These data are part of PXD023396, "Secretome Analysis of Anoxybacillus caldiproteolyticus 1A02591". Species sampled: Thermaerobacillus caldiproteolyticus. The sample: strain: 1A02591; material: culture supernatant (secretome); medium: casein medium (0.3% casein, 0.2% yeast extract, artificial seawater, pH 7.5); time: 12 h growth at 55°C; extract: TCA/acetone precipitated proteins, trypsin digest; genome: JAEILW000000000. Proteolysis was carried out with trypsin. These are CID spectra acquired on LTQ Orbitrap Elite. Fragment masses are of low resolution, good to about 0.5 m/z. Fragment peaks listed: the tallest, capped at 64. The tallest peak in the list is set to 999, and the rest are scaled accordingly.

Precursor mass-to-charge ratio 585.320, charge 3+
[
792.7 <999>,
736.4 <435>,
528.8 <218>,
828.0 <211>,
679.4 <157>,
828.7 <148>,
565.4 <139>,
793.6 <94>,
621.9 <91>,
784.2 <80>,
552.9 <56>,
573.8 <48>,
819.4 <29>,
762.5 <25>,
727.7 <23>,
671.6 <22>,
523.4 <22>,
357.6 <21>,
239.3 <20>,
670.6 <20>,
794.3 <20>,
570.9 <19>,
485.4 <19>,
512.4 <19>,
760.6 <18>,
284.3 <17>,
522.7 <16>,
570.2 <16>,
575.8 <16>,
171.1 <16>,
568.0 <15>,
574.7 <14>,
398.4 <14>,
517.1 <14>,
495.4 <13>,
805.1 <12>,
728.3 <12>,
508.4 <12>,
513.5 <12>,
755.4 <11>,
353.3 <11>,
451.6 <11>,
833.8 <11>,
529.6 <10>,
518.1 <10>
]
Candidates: {"VALNNLNNTEADKPIK": "99%"}
PTMs: none | Chemical formula: C75H128N22O26 | Monoisotopic mass: 1752.9370 Da | Explained intensity: 52% | Cleavages seen: 5 of 15 | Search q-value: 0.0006 | Protein: Uncharacterized protein (HNR31_000667, A0A7V9Z4S7) | Position in protein: 599-614
Annotation: y6 671.6, y10++ 565.4, y11++ 621.9, y14++ 792.7, y14+++ 528.8, y15++ 828.0